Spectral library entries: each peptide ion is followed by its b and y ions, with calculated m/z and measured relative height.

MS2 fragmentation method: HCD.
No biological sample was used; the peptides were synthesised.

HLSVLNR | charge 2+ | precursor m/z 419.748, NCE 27
175.1190 52 y1
251.1503 434 b2
289.1619 14 y2
338.1823 20 b3
402.2459 41 y3
437.2507 16 b4
501.3144 62 y4
550.3348 13 b5
588.3464 999 y5
664.3777 9 b6
701.4304 469 y6

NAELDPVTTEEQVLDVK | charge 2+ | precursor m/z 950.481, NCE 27
147.1128 52 y1
186.0873 435 b2
246.1812 61 y2
315.1299 567 b3
361.2082 81 y3
428.2140 142 b4
474.2922 59 y4
543.2409 237 b5
573.3607 25 y5
679.3641 186 y12^2
701.4192 34 y6
736.8776 49 y13^2
739.3621 57 b7
830.4618 58 y7
840.4098 39 b8
893.4595 32 y16^2
941.4575 143 b9
959.5044 66 y8
1060.5521 121 y9
1161.5997 349 y10
1260.6682 55 y11
1357.7209 999 y12
1426.6697 28 b13
1472.7479 415 y13
1585.8319 152 y14

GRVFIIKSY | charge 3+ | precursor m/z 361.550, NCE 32
182.0812 109 y1
199.1077 18 y3^2
214.1299 567 b2
269.1132 105 y2
313.1983 461 b3
397.2082 392 y3
460.2667 999 b4
510.2922 163 y4
573.3508 111 b5

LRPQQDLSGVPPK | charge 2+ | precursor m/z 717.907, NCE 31
147.1128 48 y1
244.1656 169 y2
270.1924 29 b2
341.2183 999 y3
426.2403 16 b7^2
498.2671 26 b9^2
547.8013 23 b10^2
583.3142 17 y11^2
596.3276 19 b11^2
697.4243 23 y7
738.3893 64 b6
851.4734 25 b7
995.5269 122 b9
1094.5953 753 b10
1165.6212 37 y11

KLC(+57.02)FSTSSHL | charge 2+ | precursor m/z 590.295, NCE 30
132.1019 16 y1
242.1863 196 b2
269.1608 620 y2
356.1928 180 y3
402.2169 126 b3
443.2249 137 y4
469.7055 63 y8^2
524.7477 439 b9^2
526.2475 36 y9^2
544.2725 130 y5
549.2853 56 b4
631.3046 367 y6
636.3174 41 b5
737.3651 42 b6
778.3730 400 y7
824.3971 80 b7
911.4291 502 b8
938.4036 999 y8
1048.4880 31 b9
1051.4877 452 y9

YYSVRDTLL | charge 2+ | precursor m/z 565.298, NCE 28
132.1019 115 y1
245.1860 36 y2
327.1339 128 b2
392.6848 3 b6^2
414.1660 21 b3
443.2087 35 b7^2
483.7664 7 y8^2
499.7507 9 b8^2
617.3617 56 y5
669.3355 16 b5
716.4301 63 y6
784.3624 18 b6
803.4622 999 y7
885.4101 180 b7
966.5255 194 y8
998.4942 193 b8

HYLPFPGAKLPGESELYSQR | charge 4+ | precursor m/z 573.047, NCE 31
175.1190 122 y1
256.1368 72 b4^2
277.1401 85 y4^2
301.1295 321 b2
303.1775 75 y2
333.6821 75 y5^2
390.2096 500 y3
398.2034 21 y6^2
414.2136 564 b3
511.2664 136 b4
512.2668 64 y14^3
544.6178 80 y15^3
553.2729 999 y4
562.8162 31 b10^2
583.2778 39 y10^2
639.8533 42 b12^2
658.3348 384 b5
666.3569 435 y5
703.8674 24 y12^2
704.3746 121 b13^2
739.3859 86 y13^2
747.8906 63 b14^2
767.8966 59 y14^2
795.3995 100 y6
812.4090 250 b7
812.4119 250 b15^2
816.4230 173 y15^2
868.9540 44 b16^2
882.4316 65 y7
883.4461 74 b8
1165.5483 102 y10

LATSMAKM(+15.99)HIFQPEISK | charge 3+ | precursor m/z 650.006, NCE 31
147.1128 407 y1
185.1284 723 b2
234.1448 418 y2
286.1761 102 b3
347.2289 106 y3
494.2411 257 b9^2
573.3243 733 y5
623.3184 102 y10^2
688.3467 83 b12^2
701.3828 174 y6
722.8845 253 y12^2
788.4047 355 y13^2
831.9207 488 y14^2
848.4512 763 y7
882.4446 999 y15^2
917.9631 360 y16^2
961.5353 86 y8
987.4750 182 b9

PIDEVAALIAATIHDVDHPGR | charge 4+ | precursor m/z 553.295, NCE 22
165.1002 21 y3^2
211.1441 89 b2
326.1711 35 b3
329.1932 32 y3
340.6774 16 y6^2
349.1773 30 y9^3
382.8599 16 y10^3
406.5389 25 y11^3
430.2180 80 y12^3
455.2137 25 b4
466.2521 49 y4
466.7203 83 y8^2
467.9126 147 y13^3
505.6073 75 y14^3
523.2623 57 y9^2
529.2864 67 y15^3
552.9654 207 y16^3
573.7861 179 y10^2
585.9882 32 y17^3
609.3047 476 y11^2
625.3192 70 b6
627.9950 27 b18^3
629.0024 28 y18^3
644.8233 999 y12^2
667.3447 186 y19^3
696.3563 268 b7
701.3653 479 y13^2
757.9073 77 y14^2
793.4259 56 y15^2
809.4404 307 b8
828.9445 38 y16^2
872.9594 21 b17^2
922.5244 38 b9

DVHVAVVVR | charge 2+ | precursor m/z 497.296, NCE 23
175.1190 43 y1
215.1026 19 b2
274.1874 11 y2
352.1616 419 b3
373.2558 46 y3
390.2480 999 y7^2
439.7822 233 y8^2
451.2299 223 b4
472.3242 92 y4
522.2671 65 b5
543.3613 510 y5
621.3355 34 b6
642.4297 457 y6
720.4039 34 b7
779.4886 97 y7
819.4723 17 b8

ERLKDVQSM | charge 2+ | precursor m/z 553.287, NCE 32
150.0583 573 y1
237.0903 821 y2
286.1510 145 b2
321.6821 121 b5^2
365.1489 120 y3
371.2163 153 b6^2
399.2350 87 b3
435.2456 316 b7^2
478.7616 296 b8^2
488.7658 143 y8^2
527.3300 290 b4
642.3569 999 b5
741.4254 603 b6
869.4839 900 b7
956.5160 113 b8

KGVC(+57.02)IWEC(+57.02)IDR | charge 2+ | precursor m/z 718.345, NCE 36
175.1190 675 y1
186.1237 132 b2
285.1921 231 b3
290.1459 81 y2
372.6967 4 b6^2
403.2299 57 y3
439.6949 3 y6^2
445.2228 146 b4
558.3068 112 b5
563.2606 358 y4
576.2523 5 y8^2
631.2888 5 b10^2
692.3032 332 y5
744.3862 38 b6
873.4287 48 b7
878.3825 999 y6
991.4666 448 y7
1033.4594 26 b8
1146.5435 13 b9
1151.4972 656 y8
1250.5657 165 y9
1261.5704 30 b10
1307.5872 584 y10

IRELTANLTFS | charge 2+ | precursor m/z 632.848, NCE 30
106.0499 9 y1
253.1183 892 y2
270.1924 44 b2
307.1870 10 b5^2
342.7056 13 b6^2
354.1660 74 y3
399.2350 44 b3
399.7271 177 b7^2
456.2691 131 b8^2
467.2500 21 y4
506.7929 240 b9^2
512.3191 116 b4
580.3271 23 b10^2
613.3668 157 b5
684.4039 278 b6
798.4468 999 b7
911.5309 539 b8
1012.5786 804 b9
1151.6055 11 y10
1159.6470 13 b10

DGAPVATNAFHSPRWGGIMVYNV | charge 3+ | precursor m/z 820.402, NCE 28
118.0863 68 y1
173.0557 253 b2
232.1292 381 y2
244.0928 187 b3
341.1456 48 b4
395.1925 139 y3
511.2511 43 b6
633.2991 44 b13^2
726.3417 46 b8
738.3855 56 y6
861.4108 82 b17^2
917.9528 333 b18^2
974.9780 74 y17^2
983.4730 707 b19^2
1033.0072 999 b20^2
1060.0308 68 y19^2
1081.5061 112 b11
1108.5571 322 y20^2
1114.5389 443 b21^2
1171.5604 102 b22^2